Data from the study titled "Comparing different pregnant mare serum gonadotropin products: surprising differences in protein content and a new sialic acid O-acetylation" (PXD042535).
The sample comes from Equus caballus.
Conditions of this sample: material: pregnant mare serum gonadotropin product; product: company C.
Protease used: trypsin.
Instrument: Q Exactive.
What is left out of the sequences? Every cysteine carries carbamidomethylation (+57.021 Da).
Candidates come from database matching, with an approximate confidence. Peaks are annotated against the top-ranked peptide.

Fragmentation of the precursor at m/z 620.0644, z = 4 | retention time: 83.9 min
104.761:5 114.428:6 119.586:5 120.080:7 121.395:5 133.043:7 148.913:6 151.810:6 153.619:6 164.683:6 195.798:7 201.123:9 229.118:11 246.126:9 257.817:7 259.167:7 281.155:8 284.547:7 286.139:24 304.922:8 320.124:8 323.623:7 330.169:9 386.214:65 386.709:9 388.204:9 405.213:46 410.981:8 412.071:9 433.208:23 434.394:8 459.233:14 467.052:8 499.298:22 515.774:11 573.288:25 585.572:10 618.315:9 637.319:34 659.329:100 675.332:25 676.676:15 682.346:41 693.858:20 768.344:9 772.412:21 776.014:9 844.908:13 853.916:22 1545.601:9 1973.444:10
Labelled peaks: {"386.214": "y3", "499.298": "y4", "659.329": "y5", "330.169": "y5++", "772.412": "y6", "386.709": "y6++", "682.346": "y18+++", "229.118": "b2", "286.139": "b3", "433.208": "b4", "618.315": "b12++", "675.332": "b13++", "844.908": "b16-NH3++", "201.123": "a2", "405.213": "a4", "320.124": "DGF internal", "120.080": "immonium F", "133.043": "immonium C(cam)"}
Best candidate: LDGFPPGRPSPNNLDQICLPNR, high
Mods: only the fixed ones
Molecular formula: C107H169N33O33S
Error: +0.1 ppm
Share of listed intensity explained: 57%
Cleavages seen: 9 of 21
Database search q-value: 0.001
From protein: Extracellular matrix protein 1 (ECM1, F6QYS3)
Position in protein: 186-207
Protein's organism: Equus caballus
Observed mass: 2476.228 Da